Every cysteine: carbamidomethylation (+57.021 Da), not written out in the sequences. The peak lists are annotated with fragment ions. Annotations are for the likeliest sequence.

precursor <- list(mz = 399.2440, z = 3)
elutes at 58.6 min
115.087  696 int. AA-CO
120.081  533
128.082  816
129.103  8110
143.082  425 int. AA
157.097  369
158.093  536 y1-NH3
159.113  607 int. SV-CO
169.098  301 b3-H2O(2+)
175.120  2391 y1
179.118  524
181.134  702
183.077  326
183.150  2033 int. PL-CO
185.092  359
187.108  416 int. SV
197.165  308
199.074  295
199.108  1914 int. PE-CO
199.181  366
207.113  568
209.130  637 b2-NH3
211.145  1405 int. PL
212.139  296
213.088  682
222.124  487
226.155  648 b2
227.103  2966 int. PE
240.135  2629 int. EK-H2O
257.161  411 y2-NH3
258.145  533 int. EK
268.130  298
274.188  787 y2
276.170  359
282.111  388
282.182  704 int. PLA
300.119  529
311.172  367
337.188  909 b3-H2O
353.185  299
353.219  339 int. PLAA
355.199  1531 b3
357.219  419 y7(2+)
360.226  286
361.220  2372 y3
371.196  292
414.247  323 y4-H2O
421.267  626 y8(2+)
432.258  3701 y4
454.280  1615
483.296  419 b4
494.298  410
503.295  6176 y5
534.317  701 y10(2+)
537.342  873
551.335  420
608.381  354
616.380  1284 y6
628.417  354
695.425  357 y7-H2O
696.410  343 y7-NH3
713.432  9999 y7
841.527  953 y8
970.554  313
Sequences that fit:
1. KPEKPLAASVR - high, 99%
Formula: C53H94N16O15; Calculated mass: 1194.7085 Da; Bonds covered: 10 of 10; Protein: Interleukin-1 receptor-associated kinase-like 2 (IRAK2, O43187); Observed mass: 1194.710 Da; Stretches of unproven order: none

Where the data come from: Origin (species): Homo sapiens. Peptides were fragmented with HCD.